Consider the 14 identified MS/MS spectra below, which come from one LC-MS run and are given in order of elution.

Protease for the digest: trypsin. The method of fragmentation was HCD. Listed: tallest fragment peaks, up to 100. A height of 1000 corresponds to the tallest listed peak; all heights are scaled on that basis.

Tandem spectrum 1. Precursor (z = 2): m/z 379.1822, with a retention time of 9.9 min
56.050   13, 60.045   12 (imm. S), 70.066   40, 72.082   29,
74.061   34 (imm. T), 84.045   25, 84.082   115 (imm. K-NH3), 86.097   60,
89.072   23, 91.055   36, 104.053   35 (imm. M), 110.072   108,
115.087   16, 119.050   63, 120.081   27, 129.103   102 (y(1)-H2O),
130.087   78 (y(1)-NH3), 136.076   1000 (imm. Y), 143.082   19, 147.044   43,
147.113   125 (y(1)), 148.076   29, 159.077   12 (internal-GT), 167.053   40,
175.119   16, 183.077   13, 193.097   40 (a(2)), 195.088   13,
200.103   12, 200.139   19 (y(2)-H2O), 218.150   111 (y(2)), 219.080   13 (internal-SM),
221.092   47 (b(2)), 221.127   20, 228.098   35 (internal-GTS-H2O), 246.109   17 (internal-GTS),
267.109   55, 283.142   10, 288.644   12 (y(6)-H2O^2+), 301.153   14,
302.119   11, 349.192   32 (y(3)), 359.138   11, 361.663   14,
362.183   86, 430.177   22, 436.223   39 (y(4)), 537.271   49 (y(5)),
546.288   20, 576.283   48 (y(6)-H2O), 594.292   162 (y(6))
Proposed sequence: YGTSMAK
Estimated probability: 0.99
Alternative assignments: none
Modified residues: none; Theoretical neutral mass: 756.3476 Da; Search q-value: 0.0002

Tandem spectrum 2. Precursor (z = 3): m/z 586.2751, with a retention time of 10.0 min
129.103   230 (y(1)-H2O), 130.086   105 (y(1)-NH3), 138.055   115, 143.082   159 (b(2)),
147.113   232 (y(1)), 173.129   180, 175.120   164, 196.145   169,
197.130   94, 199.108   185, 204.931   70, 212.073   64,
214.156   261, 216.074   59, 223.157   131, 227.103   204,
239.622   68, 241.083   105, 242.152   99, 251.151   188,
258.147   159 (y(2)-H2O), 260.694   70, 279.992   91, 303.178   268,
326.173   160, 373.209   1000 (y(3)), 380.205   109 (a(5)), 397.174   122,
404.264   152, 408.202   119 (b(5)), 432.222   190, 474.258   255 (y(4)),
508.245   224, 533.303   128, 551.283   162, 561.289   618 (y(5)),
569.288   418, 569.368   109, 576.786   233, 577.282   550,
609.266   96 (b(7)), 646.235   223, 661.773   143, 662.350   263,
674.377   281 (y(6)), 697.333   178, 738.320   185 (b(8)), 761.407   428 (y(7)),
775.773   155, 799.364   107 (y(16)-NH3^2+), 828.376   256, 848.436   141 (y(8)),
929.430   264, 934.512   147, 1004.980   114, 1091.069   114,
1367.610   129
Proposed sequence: AAGAHSNENGSSISTPEK
Estimated probability: 0.99
Alternative assignments: none
Modified residues: none; Theoretical neutral mass: 1755.8024 Da; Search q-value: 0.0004

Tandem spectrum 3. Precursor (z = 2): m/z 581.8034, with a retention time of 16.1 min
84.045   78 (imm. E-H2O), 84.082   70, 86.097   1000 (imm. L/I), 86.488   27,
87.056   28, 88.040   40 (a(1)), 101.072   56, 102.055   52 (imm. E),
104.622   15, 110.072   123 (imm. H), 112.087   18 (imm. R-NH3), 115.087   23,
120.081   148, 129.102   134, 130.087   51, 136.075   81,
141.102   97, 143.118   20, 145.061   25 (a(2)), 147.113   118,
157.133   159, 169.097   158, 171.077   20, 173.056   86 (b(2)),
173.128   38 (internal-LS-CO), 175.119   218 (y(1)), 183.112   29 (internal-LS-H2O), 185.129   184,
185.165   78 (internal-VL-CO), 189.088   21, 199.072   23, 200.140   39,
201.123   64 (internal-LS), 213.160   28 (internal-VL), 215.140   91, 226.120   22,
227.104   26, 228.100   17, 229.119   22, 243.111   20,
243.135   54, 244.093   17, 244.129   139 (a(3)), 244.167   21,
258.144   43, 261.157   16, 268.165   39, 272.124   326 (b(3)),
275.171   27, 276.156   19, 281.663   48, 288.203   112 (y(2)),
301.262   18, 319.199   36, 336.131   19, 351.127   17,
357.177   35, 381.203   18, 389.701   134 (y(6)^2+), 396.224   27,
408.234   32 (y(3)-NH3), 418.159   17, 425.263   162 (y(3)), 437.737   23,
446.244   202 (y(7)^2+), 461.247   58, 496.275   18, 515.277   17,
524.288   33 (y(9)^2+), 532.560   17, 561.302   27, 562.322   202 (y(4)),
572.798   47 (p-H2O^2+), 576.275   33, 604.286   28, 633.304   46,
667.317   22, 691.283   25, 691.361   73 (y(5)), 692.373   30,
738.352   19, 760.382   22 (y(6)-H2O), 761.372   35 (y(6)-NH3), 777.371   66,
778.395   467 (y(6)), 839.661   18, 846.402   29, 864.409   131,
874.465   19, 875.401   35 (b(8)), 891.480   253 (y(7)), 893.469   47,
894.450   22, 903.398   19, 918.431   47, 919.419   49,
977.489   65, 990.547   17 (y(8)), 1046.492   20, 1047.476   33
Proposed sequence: DGVLSEHHIR
Estimated probability: 0.99
Alternative assignments: none
Modified residues: none; Theoretical neutral mass: 1161.5891 Da; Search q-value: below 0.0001

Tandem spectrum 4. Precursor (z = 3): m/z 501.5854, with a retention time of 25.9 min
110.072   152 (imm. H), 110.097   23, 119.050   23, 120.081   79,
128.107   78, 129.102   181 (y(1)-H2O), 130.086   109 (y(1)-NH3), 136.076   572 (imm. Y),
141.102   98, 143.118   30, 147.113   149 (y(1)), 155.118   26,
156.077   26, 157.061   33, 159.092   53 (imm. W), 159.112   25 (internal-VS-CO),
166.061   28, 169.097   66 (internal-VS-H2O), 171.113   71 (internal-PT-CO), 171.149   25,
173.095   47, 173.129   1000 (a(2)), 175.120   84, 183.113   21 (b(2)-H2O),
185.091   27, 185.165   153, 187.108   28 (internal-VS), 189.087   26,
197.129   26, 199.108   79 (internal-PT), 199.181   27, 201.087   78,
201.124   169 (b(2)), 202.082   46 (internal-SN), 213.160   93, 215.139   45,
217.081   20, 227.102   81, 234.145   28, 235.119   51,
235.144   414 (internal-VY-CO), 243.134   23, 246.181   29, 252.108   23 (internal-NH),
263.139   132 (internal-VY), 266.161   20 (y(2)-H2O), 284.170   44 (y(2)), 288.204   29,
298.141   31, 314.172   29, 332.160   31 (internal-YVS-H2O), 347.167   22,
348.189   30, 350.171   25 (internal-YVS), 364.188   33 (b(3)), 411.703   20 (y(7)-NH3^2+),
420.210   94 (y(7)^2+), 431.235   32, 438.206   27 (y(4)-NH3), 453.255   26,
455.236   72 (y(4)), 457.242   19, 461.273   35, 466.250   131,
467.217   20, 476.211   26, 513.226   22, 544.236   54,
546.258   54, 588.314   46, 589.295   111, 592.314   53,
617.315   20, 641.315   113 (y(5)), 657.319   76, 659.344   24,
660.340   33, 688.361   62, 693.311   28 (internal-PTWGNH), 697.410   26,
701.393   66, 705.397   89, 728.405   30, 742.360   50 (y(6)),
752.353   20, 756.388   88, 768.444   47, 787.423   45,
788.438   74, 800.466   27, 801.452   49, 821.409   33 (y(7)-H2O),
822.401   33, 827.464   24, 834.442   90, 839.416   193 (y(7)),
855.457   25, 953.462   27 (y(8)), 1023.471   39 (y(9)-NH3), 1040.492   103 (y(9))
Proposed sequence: TVYVSNPTWGNHK
Estimated probability: 0.99
Alternative assignments: none
Modified residues: none; Theoretical neutral mass: 1501.7314 Da; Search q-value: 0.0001

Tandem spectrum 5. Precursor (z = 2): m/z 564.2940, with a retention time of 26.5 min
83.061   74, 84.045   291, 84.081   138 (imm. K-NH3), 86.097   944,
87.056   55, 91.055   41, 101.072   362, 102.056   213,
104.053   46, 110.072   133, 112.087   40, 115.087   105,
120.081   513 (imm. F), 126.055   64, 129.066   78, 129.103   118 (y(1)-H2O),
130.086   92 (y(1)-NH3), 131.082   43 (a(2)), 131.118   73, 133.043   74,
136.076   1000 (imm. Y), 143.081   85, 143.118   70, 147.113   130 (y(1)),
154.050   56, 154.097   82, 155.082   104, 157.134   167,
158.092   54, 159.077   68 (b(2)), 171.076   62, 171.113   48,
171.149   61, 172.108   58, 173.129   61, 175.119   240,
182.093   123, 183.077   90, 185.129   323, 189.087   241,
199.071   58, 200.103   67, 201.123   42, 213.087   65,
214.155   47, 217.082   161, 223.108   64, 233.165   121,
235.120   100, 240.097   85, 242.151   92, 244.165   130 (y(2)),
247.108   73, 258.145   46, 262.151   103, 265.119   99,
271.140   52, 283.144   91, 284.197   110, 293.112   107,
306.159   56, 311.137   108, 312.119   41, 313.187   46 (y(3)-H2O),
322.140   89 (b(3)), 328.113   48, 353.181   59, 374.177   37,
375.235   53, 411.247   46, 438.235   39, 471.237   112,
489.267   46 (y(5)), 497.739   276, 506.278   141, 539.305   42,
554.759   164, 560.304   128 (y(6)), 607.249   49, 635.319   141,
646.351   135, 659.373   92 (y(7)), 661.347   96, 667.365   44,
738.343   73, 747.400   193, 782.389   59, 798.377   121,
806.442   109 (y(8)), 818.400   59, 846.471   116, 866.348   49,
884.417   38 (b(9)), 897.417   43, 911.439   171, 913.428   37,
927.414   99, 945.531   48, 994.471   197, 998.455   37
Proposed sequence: TGYFVATGSPK
Estimated probability: 0.99
Alternative assignments: none
Modified residues: none; Theoretical neutral mass: 1126.5659 Da; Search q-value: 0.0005

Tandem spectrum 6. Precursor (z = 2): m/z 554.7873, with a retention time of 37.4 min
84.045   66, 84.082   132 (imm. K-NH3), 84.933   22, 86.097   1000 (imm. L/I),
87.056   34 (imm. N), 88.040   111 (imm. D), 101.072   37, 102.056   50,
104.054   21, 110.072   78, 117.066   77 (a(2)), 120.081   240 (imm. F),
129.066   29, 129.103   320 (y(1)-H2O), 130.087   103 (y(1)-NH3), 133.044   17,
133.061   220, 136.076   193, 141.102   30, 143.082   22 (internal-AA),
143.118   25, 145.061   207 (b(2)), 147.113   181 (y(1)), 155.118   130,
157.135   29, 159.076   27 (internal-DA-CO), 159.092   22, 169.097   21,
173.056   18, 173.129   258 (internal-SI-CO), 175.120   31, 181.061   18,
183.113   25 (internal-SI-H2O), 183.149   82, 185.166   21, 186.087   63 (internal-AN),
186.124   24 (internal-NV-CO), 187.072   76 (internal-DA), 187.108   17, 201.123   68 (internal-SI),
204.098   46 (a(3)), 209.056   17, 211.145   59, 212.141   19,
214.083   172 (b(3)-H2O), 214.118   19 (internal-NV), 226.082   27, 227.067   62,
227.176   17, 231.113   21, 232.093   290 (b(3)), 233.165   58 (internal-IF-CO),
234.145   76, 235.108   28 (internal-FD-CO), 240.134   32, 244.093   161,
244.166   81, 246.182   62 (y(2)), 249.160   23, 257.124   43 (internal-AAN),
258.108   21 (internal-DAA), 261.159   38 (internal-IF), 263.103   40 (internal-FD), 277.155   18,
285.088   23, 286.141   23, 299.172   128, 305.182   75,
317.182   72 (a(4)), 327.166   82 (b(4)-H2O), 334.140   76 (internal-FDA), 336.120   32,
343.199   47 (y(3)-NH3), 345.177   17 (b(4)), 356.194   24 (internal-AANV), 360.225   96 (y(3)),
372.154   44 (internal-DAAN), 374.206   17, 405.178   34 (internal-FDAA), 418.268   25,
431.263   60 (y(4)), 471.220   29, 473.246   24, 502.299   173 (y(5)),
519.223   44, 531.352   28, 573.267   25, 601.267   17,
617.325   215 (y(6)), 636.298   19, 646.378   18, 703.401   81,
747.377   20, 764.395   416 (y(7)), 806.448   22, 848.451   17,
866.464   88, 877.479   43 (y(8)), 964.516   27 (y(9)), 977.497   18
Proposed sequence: SGSIFDAANVK
Estimated probability: 0.99
Alternative assignments: none
Modified residues: none; Theoretical neutral mass: 1107.5560 Da; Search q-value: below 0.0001
Probable co-eluting peptide: DQYGDLLASK (2+), giving y(2) 234.15, b(2) 244.09, y(3) 305.18, y(4) 418.27, y(5) 531.35, y(6) 646.38, y(7) 703.40, y(8) 866.46

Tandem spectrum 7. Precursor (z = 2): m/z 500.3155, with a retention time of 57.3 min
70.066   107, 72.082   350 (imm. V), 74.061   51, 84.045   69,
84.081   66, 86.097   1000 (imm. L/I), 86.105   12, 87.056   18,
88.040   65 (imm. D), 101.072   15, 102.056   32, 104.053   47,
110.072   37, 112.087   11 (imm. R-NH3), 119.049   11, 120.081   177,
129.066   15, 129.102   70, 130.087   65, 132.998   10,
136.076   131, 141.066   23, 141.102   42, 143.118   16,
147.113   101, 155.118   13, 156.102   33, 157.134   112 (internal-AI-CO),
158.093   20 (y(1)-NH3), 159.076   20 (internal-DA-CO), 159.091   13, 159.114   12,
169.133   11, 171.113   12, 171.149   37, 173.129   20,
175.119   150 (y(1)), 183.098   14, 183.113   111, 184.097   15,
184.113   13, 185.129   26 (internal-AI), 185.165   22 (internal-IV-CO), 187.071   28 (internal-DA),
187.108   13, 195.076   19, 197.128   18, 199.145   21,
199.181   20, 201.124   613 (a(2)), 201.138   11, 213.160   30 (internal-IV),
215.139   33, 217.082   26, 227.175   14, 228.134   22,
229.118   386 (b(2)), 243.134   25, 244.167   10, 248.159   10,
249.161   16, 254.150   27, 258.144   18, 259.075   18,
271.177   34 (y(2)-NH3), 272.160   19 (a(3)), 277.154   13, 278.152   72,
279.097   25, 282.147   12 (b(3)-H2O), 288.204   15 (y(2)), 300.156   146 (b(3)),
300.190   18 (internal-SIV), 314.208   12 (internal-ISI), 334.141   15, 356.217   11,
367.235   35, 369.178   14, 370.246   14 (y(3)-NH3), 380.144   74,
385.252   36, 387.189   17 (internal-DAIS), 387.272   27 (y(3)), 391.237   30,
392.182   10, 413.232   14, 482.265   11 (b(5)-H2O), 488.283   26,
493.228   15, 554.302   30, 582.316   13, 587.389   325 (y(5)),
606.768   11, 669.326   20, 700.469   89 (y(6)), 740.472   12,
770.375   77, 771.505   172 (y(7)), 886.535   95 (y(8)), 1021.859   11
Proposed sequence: LDAISIVLR
Estimated probability: 0.99
Alternative assignments: none
Modified residues: none; Theoretical neutral mass: 998.6124 Da; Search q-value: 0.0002

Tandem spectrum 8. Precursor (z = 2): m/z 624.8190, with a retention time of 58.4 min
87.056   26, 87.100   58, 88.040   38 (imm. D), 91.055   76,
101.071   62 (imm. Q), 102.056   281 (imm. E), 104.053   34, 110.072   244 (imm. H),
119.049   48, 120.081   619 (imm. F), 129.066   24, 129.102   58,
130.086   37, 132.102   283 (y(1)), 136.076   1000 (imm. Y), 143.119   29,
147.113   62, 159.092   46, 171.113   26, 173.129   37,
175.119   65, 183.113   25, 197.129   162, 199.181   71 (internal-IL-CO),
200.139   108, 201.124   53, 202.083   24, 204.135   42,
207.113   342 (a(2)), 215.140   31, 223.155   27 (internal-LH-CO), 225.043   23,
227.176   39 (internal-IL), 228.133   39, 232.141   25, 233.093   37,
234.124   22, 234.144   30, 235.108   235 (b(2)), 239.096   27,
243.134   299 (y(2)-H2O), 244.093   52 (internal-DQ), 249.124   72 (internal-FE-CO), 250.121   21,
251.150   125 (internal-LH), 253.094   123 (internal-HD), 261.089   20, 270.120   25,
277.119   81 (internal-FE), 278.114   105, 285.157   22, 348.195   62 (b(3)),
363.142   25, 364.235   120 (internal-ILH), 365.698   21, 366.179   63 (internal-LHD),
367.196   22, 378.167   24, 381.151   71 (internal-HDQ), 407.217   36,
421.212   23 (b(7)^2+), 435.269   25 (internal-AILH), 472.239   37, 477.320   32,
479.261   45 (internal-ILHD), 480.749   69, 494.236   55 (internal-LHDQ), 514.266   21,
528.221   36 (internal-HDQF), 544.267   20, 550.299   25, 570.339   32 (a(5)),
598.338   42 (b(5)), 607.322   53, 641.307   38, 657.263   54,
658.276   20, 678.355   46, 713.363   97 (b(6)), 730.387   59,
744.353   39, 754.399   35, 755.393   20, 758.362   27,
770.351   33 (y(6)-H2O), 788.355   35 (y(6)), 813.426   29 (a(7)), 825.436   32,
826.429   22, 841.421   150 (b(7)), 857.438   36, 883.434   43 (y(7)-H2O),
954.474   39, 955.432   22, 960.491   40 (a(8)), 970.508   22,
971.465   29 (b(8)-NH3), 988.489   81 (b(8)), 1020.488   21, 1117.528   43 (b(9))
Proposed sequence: YAILHDQFEL
Estimated probability: 0.99
Alternative assignments: none
Modified residues: none; Theoretical neutral mass: 1247.6186 Da; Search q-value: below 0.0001

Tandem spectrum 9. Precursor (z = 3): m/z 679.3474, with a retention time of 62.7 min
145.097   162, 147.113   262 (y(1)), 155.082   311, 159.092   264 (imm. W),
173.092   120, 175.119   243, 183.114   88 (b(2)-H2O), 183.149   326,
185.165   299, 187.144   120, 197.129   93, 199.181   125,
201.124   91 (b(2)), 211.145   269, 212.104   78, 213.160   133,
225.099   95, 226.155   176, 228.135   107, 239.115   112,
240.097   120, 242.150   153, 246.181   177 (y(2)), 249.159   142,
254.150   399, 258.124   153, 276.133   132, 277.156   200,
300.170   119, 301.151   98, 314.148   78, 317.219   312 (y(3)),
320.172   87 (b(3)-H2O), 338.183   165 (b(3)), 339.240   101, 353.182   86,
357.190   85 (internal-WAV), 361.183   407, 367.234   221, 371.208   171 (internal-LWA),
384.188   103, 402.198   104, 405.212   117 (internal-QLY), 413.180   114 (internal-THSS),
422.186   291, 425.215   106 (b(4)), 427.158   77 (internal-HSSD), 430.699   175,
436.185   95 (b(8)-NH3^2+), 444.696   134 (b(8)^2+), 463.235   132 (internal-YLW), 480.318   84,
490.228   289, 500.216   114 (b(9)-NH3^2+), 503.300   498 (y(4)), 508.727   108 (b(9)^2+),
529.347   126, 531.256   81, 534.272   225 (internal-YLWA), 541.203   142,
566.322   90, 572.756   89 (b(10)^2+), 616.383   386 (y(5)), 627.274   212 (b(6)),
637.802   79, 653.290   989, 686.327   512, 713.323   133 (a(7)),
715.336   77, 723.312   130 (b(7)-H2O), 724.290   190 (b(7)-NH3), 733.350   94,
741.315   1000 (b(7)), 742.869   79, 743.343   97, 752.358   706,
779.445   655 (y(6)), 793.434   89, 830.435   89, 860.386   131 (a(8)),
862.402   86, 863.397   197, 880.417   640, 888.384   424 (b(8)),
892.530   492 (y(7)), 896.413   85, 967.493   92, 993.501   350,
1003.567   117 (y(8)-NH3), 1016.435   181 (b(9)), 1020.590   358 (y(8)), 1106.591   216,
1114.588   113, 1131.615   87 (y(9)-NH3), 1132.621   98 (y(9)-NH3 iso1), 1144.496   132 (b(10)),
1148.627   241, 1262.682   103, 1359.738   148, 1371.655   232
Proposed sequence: VTHSSDNFQQLYLWAVK
Estimated probability: 0.99
Alternative assignments: none
Modified residues: none; Theoretical neutral mass: 2035.0163 Da; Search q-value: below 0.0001

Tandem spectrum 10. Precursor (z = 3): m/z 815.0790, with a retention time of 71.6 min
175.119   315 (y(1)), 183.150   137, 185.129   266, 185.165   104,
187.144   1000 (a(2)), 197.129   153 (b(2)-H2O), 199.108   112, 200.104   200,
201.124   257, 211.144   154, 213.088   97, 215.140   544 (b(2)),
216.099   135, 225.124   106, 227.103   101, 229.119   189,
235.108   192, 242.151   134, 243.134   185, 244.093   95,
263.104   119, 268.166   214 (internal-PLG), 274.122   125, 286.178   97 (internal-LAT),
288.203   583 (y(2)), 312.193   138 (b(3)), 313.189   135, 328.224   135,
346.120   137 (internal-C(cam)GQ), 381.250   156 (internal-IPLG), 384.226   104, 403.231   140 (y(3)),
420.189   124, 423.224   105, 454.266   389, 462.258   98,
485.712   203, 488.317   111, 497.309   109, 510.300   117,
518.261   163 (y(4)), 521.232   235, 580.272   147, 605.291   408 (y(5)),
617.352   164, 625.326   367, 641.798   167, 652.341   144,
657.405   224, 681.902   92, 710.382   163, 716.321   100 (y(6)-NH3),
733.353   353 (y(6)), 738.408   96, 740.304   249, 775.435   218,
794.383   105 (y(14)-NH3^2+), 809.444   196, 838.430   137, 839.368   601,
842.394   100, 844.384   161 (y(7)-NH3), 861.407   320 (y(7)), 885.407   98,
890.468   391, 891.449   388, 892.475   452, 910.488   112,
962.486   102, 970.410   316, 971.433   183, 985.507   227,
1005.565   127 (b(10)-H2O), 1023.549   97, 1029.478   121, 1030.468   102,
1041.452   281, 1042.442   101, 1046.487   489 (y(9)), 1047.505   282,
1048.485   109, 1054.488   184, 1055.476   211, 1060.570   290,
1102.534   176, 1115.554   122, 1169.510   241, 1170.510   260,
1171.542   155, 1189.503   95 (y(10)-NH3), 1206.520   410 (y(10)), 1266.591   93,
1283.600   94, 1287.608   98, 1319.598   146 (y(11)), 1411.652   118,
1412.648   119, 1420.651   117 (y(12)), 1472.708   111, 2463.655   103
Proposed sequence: TIPLGLEDLATLC(cam)GQQQSDDLR
Estimated probability: 0.95
Alternative assignments: none
Modified residues: carbamidomethylation on C13; Theoretical neutral mass: 2442.2061 Da; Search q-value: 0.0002
Probable co-eluting peptide: ALAQLPTIIC(cam)DNAGLDSAELVTR (3+), giving b(2) 185.13, b(4) 384.23, y(4) 488.32, b(5) 497.31, y(7) 775.44, y(10) 1060.57

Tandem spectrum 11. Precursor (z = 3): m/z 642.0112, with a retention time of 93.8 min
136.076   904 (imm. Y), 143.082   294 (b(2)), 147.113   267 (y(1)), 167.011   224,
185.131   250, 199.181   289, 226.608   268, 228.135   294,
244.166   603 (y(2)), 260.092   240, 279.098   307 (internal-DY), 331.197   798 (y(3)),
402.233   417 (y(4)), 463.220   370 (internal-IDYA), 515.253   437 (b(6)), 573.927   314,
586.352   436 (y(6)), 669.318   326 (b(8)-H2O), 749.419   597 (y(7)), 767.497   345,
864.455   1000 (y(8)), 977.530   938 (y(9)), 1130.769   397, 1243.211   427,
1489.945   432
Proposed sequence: AASGDLATFLIDYALASPK
Estimated probability: 0.99
Alternative assignments: none
Modified residues: none; Theoretical neutral mass: 1922.9989 Da; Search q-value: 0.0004

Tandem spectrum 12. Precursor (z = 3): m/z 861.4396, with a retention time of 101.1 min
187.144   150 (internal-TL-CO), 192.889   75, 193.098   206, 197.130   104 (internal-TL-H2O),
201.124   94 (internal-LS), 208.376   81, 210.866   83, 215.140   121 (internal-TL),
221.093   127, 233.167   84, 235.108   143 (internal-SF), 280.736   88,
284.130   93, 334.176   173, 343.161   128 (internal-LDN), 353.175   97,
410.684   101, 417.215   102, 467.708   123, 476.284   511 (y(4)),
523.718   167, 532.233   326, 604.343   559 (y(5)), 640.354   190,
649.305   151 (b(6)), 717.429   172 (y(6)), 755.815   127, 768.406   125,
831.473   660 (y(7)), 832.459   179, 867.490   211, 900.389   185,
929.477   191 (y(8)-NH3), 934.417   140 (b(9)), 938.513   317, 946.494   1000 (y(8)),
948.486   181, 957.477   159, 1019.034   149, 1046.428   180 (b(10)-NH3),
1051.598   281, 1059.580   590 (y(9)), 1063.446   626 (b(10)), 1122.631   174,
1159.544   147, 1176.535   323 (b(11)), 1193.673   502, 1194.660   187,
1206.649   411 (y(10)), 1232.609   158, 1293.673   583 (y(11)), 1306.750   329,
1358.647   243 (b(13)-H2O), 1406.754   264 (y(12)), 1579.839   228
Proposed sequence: YPMSGLGNNELLSFLDNLQSTLR
Estimated probability: 0.99
Alternative assignments: none
Modified residues: none; Theoretical neutral mass: 2581.2846 Da; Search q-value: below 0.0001
Probable co-eluting peptide: GYITLWTGIDSAIAALAVQGIASHR (3+), giving b(2) 221.09, b(3) 334.18, y(6) 640.35, y(9) 938.51, y(10) 1051.60, y(12) 1193.67

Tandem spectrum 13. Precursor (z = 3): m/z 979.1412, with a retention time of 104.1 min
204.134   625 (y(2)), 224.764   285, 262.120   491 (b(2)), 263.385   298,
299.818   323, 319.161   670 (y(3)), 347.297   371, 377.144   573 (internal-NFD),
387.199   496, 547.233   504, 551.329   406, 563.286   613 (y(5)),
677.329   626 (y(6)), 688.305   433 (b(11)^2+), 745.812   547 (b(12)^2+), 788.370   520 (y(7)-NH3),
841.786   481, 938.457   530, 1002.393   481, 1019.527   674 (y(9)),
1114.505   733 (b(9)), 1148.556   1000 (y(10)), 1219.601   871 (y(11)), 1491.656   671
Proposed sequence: FNFDHPDQINFDLLAETLQNMIDGK
Estimated probability: 0.90
Alternative assignments: none
Modified residues: none; Theoretical neutral mass: 2934.3858 Da; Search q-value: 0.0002

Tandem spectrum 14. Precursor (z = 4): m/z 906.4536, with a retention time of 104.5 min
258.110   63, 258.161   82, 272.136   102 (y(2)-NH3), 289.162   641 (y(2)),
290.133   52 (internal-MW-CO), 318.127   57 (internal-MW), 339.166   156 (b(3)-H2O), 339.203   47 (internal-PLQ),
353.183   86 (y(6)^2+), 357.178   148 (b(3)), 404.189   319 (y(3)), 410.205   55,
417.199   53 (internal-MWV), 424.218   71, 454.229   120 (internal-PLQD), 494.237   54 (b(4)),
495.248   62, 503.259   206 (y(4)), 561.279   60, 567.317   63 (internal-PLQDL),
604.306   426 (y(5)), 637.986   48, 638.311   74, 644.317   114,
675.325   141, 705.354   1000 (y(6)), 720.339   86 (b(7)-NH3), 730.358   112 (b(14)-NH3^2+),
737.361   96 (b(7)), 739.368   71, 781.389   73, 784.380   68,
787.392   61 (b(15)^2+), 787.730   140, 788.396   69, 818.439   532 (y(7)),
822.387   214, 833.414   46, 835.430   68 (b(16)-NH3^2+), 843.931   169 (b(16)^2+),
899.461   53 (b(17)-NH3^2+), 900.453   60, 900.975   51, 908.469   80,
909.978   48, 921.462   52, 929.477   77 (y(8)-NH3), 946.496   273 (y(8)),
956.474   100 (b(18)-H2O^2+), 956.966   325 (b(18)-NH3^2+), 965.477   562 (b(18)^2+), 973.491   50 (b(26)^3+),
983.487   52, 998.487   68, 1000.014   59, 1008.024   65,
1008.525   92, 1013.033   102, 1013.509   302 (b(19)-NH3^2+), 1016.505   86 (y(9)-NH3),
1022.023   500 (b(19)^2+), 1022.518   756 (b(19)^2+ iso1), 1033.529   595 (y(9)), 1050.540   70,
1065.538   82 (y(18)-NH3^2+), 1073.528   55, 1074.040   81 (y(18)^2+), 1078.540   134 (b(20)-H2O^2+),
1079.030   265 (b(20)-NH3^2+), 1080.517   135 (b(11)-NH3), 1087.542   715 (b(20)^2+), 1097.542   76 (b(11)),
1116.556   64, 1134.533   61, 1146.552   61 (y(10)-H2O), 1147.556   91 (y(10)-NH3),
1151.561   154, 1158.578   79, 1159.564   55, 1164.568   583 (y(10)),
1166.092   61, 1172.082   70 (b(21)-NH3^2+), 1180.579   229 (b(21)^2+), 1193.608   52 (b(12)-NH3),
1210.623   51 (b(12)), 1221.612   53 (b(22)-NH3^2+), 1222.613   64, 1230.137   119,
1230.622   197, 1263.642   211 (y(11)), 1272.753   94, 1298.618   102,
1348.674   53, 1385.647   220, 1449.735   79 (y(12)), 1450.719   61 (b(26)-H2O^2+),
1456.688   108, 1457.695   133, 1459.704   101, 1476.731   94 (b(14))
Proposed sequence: QDLHSGVFGGVIHEPLQDLMWVMSQLTTVDNR
Estimated probability: 0.99
Alternative assignments: none
Modified residues: none; Theoretical neutral mass: 3621.7708 Da; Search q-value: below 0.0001